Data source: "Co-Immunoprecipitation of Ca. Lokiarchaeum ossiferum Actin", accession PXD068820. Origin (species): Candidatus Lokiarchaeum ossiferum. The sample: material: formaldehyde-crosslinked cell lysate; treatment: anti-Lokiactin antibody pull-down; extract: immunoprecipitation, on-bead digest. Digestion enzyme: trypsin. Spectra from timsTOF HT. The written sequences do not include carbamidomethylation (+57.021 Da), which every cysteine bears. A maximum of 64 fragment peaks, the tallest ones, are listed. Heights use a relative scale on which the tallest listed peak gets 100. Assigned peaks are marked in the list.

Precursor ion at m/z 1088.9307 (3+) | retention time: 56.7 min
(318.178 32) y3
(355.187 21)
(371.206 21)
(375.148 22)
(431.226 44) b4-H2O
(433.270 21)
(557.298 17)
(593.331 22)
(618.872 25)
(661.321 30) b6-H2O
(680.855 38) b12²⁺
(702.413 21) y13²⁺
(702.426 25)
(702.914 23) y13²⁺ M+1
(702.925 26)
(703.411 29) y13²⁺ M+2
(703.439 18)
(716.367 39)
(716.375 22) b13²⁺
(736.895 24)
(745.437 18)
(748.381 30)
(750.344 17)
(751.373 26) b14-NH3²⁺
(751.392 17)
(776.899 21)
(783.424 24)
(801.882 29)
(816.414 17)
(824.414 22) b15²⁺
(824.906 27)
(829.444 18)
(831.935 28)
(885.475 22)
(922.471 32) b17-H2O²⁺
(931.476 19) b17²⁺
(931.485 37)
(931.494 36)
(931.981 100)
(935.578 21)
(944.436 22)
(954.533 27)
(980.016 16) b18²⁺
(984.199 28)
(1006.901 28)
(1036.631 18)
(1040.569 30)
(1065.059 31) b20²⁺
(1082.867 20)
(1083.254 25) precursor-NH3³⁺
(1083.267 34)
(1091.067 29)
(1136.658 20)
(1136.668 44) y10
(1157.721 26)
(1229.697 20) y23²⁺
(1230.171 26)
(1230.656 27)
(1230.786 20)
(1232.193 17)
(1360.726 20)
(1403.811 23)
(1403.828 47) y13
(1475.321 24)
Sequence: TFTVTEKPEVIDASELTPAVTTYKLVINGK
Conf.: strong
Modified residues: none; Elemental formula: C148H242N34O48; Error: +5.0 ppm; Intensity explained: 31%; Neutral mass: 3263.770 Da; Residues the ladder does not order: T1-K7, P8-D12, S14-E15, L16-T17, A19-V20, T21-I27, N28-K30